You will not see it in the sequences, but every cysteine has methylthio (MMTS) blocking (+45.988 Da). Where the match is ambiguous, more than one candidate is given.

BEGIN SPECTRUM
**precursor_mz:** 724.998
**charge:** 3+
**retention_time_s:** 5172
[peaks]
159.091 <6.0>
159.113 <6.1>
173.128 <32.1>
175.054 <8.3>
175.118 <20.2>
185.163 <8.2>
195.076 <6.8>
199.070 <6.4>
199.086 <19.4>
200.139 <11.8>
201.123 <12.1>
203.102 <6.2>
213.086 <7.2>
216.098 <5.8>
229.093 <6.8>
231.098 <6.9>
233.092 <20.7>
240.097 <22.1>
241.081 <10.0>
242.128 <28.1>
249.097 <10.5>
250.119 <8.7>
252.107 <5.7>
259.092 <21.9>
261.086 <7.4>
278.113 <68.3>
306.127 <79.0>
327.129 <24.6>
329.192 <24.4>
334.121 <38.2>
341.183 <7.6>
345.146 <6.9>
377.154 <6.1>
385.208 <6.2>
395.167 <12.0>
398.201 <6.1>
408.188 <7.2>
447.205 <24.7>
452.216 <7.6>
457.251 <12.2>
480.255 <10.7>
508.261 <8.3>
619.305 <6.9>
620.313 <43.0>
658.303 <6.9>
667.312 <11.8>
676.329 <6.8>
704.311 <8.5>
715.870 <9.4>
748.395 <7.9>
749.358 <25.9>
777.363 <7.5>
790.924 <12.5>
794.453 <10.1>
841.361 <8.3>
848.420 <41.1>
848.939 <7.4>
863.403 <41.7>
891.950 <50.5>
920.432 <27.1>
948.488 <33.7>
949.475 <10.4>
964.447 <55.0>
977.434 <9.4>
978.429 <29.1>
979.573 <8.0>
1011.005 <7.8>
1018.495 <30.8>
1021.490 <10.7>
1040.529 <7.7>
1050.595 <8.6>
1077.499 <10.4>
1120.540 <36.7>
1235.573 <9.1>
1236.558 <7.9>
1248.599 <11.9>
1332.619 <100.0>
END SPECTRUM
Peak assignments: 175.118 [y(1)], 329.192 [y(3)], 457.251 [y(4)], 620.313 [y(5)], 749.358 [y(6)], 863.403 [y(7)], 964.447 [y(8)], 1120.540 [y(10)], 1235.573 [y(11)], 1332.619 [y(12)], 920.432 [y(16)(2+)], 334.121 [b(2)], 447.205 [b(3)], 704.311 [b(5)], 841.361 [b(6)], 658.303 [y(12)-NH3(2+)], 777.363 [b(6)-CH4SO], 306.127 [a(2)], 173.128 [int VT-CO], 201.123 [int VT], 213.086 [int PD], 216.098 [int TN], 377.154 [int EQH-H2O], 395.167 [int EQH], 159.091 [W immonium]
Match: M[+15.9949]WLEQHPDGVTNEYQGPR - secure, 99%
Matched intensity: 47%
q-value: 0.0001
Observed mass: 2171.972 Da
Order not fixed by the main ion series: M1-W2, E4-Q5, G9-V10, G16-P17

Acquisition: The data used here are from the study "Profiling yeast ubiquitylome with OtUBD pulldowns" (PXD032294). organism=Saccharomyces cerevisiae. Proteolytic enzyme: trypsin. Instrument of acquisition: Q Exactive.